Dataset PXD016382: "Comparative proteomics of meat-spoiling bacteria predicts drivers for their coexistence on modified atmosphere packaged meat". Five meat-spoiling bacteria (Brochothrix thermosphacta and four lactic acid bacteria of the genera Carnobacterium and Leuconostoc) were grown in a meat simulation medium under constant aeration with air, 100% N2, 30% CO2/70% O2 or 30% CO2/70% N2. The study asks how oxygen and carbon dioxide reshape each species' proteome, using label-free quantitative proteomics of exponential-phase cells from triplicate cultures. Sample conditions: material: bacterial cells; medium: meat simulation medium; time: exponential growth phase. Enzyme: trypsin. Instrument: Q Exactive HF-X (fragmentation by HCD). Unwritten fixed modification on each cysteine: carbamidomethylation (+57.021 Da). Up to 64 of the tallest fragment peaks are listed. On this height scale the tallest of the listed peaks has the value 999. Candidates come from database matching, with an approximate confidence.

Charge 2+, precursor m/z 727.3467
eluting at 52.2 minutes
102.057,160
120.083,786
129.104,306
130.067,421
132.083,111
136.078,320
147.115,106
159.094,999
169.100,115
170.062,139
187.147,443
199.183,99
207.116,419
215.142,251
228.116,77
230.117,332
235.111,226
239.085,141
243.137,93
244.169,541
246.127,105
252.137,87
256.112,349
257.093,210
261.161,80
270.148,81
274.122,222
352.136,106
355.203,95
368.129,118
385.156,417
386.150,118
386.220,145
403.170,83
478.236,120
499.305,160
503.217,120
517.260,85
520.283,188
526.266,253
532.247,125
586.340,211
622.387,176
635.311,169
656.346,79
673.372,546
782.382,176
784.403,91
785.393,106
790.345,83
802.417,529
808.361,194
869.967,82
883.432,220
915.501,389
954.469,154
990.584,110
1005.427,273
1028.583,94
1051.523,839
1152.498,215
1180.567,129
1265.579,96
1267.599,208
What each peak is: 147.12 = y1 | 244.17 = y2 | 520.28 = y4 | 635.31 = y5 | 782.38 = y6 | 883.43 = y7 | 954.47 = y8 | 1051.52 = y9 | 526.27 = y9^2+ | 1180.57 = y10 | 1267.60 = y11 | 274.12 = b2 | 403.17 = b3 | 129.10 = y1-18 | 355.20 = y3-18 | 517.26 = y9-18^2+ | 256.11 = b2-18 | 385.16 = b3-18 | 246.13 = a2 | 169.10 = PA internal | 252.14 = PAT-18 internal | 270.15 = PAT internal | 532.25 = PATFD internal | 102.06 = immonium E | 120.08 = immonium F | 159.09 = immonium W
Candidate: WSEPATFDFEPK - 0.99
Precursor error: +15.6 ppm | Matched intensity: 48% | Bond coverage: 10 of 11 | Protein: Serine--tRNA ligase (serS, A0AAW8RA39) | Position in protein: 127-138 | Observed mass: 1452.679 Da
Looks chimeric with: YAKDPDDEAFLLESSIRPN (3+, m/z 727.37): 230.12 = y2 | 235.11 = b2 | 386.22 = y3 | 478.24 = b4 | 499.31 = y4 | 586.34 = y5 | 673.37 = y6 | 802.42 = y7 | 915.50 = y8 | 1005.43 = b9 | 1028.58 = y9 | 1152.50 = b10 | 1265.58 = b11